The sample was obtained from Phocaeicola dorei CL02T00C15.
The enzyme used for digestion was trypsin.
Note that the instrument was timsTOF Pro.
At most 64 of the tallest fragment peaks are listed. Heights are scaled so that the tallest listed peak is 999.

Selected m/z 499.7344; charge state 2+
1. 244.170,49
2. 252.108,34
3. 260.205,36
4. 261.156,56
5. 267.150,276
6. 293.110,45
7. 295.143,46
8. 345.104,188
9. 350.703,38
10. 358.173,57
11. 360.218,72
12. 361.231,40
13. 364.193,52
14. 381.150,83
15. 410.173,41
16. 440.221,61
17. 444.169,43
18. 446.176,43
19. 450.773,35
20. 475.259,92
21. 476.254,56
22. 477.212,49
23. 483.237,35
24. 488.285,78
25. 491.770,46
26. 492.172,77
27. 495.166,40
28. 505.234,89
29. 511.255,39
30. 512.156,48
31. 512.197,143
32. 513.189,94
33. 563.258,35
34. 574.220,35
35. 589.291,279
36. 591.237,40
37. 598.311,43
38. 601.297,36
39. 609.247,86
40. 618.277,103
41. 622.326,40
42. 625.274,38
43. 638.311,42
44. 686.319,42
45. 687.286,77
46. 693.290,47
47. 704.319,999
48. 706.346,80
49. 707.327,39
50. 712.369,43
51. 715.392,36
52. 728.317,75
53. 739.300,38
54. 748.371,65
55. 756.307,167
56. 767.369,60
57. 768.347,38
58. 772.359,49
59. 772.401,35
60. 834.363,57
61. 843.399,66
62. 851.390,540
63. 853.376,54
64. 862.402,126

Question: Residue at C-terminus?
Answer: Residue: lysine (K).

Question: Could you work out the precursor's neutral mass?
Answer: Neutral mass = 2 × (m/z − 1.00728) = 997.454 Da.

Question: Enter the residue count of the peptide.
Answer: A total of 8 residues.

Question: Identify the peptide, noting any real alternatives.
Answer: FFDNDVNK - 99%

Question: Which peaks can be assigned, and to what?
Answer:
y2+: 261.16
a2+: 267.15
b2+: 295.14
internal DND: 345.10
y3+: 360.22
b3+: 410.17
internal DNDV: 444.17
y4+: 475.26
internal FDND: 492.17
y5+: 589.29
y6-H2O+: 686.32
y6-NH3+: 687.29
y6+: 704.32
y7-NH3+: 834.36
y7+: 851.39

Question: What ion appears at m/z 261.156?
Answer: m/z: 261.156 | Ion: y2+ | Description: the last 2 residues (NK), charge 1+